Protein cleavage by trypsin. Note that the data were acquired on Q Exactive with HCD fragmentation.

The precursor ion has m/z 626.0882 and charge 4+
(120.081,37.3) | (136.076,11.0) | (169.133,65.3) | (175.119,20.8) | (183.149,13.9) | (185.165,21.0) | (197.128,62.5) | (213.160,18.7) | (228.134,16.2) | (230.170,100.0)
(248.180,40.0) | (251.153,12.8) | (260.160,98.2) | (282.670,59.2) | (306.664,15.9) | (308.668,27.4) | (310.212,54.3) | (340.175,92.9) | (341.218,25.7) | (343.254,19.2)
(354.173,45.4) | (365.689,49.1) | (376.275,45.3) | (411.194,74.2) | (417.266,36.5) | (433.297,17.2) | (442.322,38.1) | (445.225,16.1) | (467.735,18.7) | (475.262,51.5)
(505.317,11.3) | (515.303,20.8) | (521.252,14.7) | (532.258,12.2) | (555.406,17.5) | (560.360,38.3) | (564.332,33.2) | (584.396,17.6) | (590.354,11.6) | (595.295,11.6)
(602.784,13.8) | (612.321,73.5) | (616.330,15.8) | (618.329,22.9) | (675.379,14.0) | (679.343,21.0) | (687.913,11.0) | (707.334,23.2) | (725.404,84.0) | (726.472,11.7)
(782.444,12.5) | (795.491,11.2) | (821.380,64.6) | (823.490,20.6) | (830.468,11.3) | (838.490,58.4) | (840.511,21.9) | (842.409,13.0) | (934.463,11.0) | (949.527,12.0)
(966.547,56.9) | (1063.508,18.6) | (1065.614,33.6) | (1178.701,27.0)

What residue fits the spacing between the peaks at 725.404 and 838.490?
The peaks are 113.086 apart, matching leucine or isoleucine (L/I) with residue mass 113.084.

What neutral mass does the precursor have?
Neutral mass: 2500.324 Da; formula: (m/z − 1.00728) × 4.

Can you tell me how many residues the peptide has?
19 residues in total.

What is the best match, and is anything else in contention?
[TMT6plex]-SM[Oxidation]FC[Carbamidomethyl]NLEPVLVQLIHSVNR
Posterior probability: 99%
Competing matches: none

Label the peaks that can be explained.
175.12 -> y1, 475.26 -> y4, 612.32 -> y5, 306.66 -> y5(2+), 725.40 -> y6, 838.49 -> y7, 966.55 -> y8, 1065.61 -> y9, 1178.70 -> y10, 687.91 -> y12(2+), 595.30 -> y5-17, 949.53 -> y8-17, 707.33 -> b4-64, 821.38 -> b5-64, 934.46 -> b6-64, 1063.51 -> b7-64, 310.21 -> internal PVL, 341.22 -> internal LVQ, 120.08 -> immonium F, 230.17 -> intact tag

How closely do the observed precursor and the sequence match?
The calculated value is m/z 626.0856, and the resulting error is +4.1 ppm.

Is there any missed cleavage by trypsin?
None present.